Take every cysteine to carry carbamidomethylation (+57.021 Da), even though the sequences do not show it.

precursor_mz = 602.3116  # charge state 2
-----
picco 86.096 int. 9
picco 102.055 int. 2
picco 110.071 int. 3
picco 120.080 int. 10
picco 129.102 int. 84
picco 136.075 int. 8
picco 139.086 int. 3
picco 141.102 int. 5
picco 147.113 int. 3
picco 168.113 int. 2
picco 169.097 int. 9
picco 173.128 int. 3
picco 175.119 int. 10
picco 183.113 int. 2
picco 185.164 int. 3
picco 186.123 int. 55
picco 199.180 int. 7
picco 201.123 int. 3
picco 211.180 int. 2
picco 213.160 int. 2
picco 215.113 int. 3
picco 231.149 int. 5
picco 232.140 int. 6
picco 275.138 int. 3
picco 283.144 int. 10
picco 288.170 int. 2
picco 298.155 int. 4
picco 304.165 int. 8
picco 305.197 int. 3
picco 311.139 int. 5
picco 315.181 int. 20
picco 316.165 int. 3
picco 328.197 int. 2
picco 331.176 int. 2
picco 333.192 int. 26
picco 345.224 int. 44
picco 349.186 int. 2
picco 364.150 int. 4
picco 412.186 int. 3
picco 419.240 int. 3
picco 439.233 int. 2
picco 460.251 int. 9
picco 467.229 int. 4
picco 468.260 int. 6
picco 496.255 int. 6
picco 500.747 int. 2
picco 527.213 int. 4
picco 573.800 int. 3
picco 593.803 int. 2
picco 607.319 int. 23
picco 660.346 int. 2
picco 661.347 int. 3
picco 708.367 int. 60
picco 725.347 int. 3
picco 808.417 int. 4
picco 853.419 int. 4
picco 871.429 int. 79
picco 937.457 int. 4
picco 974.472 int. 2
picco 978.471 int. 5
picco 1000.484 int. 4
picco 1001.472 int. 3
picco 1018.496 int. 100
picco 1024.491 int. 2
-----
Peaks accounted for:
- immonium L/I, 86.096
- immonium F, 120.080
- immonium Y, 136.075
- b(2)-H2O+, 168.113
- b(2)-NH3+, 169.097
- y(1)+, 175.119
- b(2)+, 186.123
- y(2)-NH3+, 215.113
- y(2)+, 232.140
- FY-CO internal, 283.144
- y(5)++, 304.165
- a(3)+, 305.197
- FY internal, 311.139
- b(3)-H2O+, 315.181
- b(3)-NH3+, 316.165
- y(3)-NH3+, 328.197
- b(3)+, 333.192
- y(3)+, 345.224
- TFD internal, 364.150
- FYT internal, 412.186
- KFY internal, 439.233
- y(4)+, 460.251
- a(4)+, 468.260
- b(4)+, 496.255
- y(8)-H2O++, 500.747
- YTFD internal, 527.213
- y(9)++, 573.800
- prec-NH3++, 593.803
- y(5)+, 607.319
- y(6)+, 708.367
- y(7)-H2O+, 853.419
- y(7)+, 871.429
- y(8)-H2O+, 1000.484
- y(8)-NH3+, 1001.472
- y(8)+, 1018.496
Match: GKFYTFDIGR (prob. 99%)
Mods: none; Monoisotopic mass: 1202.6084 Da; Matched intensity: 76%; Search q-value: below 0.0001

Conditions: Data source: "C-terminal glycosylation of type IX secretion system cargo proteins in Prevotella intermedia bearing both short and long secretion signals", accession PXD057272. Sample organism: Prevotella intermedia ATCC 25611 = DSM 20706. Sample conditions: strain: ATCC 25611; medium: brain-heart infusion and tryptic soy broth with hemin, vitamin K and cysteine; time: 24 h growth. The protease used was trypsin. MS/MS acquired on Orbitrap Fusion Lumos.